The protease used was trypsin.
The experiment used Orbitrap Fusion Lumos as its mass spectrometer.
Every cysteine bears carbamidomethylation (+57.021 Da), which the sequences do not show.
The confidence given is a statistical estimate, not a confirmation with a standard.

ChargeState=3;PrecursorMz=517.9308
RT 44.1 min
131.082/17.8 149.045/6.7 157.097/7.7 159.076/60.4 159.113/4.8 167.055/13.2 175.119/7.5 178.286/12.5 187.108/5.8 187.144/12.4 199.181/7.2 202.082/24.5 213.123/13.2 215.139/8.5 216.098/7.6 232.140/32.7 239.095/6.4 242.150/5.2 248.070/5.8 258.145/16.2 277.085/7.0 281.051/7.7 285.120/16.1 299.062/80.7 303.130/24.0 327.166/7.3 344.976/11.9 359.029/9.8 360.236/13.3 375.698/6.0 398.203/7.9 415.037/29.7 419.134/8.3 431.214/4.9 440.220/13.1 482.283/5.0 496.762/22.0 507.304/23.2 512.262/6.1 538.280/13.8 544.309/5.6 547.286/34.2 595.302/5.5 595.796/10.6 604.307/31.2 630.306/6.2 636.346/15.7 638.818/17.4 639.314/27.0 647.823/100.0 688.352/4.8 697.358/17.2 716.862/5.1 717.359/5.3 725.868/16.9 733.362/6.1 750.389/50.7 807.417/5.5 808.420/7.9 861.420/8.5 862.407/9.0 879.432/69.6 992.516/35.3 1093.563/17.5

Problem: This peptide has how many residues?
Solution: 14 residues in total.

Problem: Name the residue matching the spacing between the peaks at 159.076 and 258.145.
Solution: The gap is 99.069, which matches valine (V), residue mass 99.068.

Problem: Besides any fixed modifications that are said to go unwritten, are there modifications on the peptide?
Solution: No reportable modification.

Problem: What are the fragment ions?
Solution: 131.082 a2 | 157.097 int. GV | 159.076 b2 | 159.113 int. VS-CO | 175.119 y1 | 187.108 int. VS | 187.144 int. TL-CO | 202.082 int. SN | 215.139 int. TL | 216.098 int. NT | 232.140 y2 | 258.145 b3 | 285.120 int. SNT-H2O | 303.130 int. SNT | 327.166 b4-H2O | 360.236 y3 | 375.698 y6++ | 431.214 y7-H2O++ | 440.220 y7++ | 496.762 y8++ | 507.304 y4 | 538.280 y9-H2O++ | 547.286 y9++ | 595.302 y10-H2O++ | 595.796 y10-NH3++ | 604.307 y10++ | 636.346 y5 | 638.818 y11-H2O++ | 639.314 y11-NH3++ | 647.823 y11++ | 688.352 y12-H2O++ | 697.358 y12++ | 716.862 y13-H2O++ | 717.359 y13-NH3++ | 725.868 y13++ | 733.362 y6-NH3 | 750.389 y6 | 861.420 y7-H2O | 862.407 y7-NH3 | 879.432 y7 | 992.516 y8 | 1093.563 y9

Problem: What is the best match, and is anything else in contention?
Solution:
- TGVSNTLENEFKGR [0.99]

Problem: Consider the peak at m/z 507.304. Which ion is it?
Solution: m/z: 507.304 | Ion: y4 | Description: the last 4 residues (FKGR), charge 1+

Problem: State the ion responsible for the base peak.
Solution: Identity of m/z 647.823: y11++ - the last 11 residues (SNTLENEFKGR), charge 2+.

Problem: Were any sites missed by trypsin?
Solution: 1 missed, following K12.